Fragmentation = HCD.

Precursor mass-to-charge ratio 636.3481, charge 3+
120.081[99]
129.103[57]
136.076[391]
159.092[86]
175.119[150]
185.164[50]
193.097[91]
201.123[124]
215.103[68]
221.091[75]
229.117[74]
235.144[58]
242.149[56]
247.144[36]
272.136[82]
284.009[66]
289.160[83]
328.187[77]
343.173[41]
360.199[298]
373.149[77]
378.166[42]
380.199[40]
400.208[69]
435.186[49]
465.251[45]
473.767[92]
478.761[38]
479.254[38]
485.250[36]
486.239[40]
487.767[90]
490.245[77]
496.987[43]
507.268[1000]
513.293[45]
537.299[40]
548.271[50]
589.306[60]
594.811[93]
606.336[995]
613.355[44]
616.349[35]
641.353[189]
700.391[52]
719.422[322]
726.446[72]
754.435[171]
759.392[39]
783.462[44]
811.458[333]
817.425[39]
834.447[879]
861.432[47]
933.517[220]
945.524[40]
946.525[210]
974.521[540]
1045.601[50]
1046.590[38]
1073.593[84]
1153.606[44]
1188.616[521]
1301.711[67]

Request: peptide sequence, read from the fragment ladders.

For precursor m/z 636.3481 and charge 3+: neutral mass 1906.022 Da.

Series: y; read from: C-terminus; start: water plus a proton (19.018):
y1 175.119: +156.101 = R
y2 289.160: +114.041 = N
y3 360.199: +71.039 = A
y4 507.268: +147.069 = F
y5 606.336: +99.068 = V
y6 719.422: +113.086 = L/I
y7 834.447: +115.025 = D
y8 933.517: +99.070 = V
y10 1153.606: +220.089 = a gap consistent with G + Y
The last y ion falls 753.42 short of MH+, which corresponds to an unread stretch

Reading from the N-terminal end, the b series starts at a proton (1.007):
b ion 641.353: +640.346 = an unread stretch
b ion 754.435: +113.082 = L/I
b ion 811.458: +57.023 = G
b ion 974.521: +163.063 = Y
b ion 1073.593: +99.072 = V
b ion 1188.616: +115.023 = D
b ion 1301.711: +113.095 = L/I

From these steps alone: {640.346}LGYVDLVFANR. Each L may be isoleucine.

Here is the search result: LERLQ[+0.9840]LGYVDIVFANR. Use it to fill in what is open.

LERLQ[+0.9840] weighs 640.354, for the gap of 640.346.
Whole peptide: calculated 1906.031 Da, measured 1906.022.

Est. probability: 90%
Peak assignments: {"120.081": "imm F", "136.076": "imm Y", "175.119": "y1+", "193.097": "int(GY-CO)", "201.123": "int(DI-CO)", "215.103": "int(VD)", "221.091": "int(GY)", "229.117": "int(DI)", "247.144": "int(VF)", "272.136": "y2-NH3+", "289.160": "y2+", "328.187": "int(VDI)", "343.173": "y3-NH3+", "360.199": "y3+", "378.166": "int(YVD)", "435.186": "int(GYVD)", "478.761": "b8-H2O++", "479.254": "b8-NH3++", "487.767": "b8++", "490.245": "y4-NH3+", "507.268": "y4+", "537.299": "b9++", "589.306": "y5-NH3+", "594.811": "b10++", "606.336": "y5+", "641.353": "b5+", "719.422": "y6+", "726.446": "a6+", "754.435": "b6+", "811.458": "b7+", "817.425": "y7-NH3+", "834.447": "y7+", "933.517": "y8+", "974.521": "b8+", "1045.601": "a9+", "1073.593": "b9+", "1153.606": "y10+", "1188.616": "b10+", "1301.711": "b11+"}